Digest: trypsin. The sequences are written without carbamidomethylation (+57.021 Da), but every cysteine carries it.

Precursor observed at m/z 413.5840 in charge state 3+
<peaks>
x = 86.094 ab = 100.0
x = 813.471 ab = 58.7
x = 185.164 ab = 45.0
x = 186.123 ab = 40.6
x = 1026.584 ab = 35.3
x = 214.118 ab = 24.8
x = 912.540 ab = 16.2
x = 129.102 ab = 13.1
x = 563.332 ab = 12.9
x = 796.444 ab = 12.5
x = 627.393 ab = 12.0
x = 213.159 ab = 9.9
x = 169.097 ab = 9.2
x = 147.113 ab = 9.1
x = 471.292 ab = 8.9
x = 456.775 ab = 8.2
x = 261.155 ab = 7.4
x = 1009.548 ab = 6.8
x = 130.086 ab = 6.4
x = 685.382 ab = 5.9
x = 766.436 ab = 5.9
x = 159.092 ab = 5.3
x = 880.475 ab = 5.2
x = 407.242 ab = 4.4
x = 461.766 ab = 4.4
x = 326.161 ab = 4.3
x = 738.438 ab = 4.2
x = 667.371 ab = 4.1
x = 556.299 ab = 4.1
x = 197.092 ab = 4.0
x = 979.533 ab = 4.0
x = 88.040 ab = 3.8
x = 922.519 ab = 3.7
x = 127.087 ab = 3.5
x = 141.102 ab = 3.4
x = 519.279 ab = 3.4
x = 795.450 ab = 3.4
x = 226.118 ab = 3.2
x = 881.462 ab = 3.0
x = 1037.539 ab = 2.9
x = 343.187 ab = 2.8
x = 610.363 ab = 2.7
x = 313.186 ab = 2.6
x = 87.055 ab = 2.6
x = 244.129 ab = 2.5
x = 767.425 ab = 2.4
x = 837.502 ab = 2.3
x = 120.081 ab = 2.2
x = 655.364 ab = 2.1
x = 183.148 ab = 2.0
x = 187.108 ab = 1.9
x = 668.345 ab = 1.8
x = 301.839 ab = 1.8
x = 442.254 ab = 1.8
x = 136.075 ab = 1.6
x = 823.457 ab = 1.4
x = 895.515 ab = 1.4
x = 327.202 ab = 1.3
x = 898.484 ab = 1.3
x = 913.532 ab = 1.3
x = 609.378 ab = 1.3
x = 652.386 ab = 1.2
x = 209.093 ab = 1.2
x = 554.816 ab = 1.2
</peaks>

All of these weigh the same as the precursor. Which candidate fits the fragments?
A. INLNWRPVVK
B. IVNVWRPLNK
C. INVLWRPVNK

Answer B: IVNVWRPLNK. Tally of matched b and y ions: 2 for A, 12 for B and 6 for C.

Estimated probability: 0.99
Fragment annotation: 86.094 = L/I immonium | 813.471 = y6 | 185.164 = a2 | 186.123 = internal-VN-CO | 1026.584 = y8 | 214.118 = internal-VN | 912.540 = y7 | 129.102 = y1-H2O | 563.332 = y9++ | 796.444 = y6-NH3 | 627.393 = y5 | 213.159 = b2 | 147.113 = y1 | 471.292 = y4 | 456.775 = y7++ | 261.155 = y2 | 1009.548 = y8-NH3 | 130.086 = y1-NH3 | 159.092 = W immonium | 407.242 = y6++ | 556.299 = internal-NVWR | 343.187 = internal-WR | 610.363 = y5-NH3 | 313.186 = internal-VNV | 87.055 = N immonium | 244.129 = y2-NH3 | 442.254 = internal-VWR | 895.515 = y7-NH3 | 327.202 = b3 | 554.816 = y9-NH3++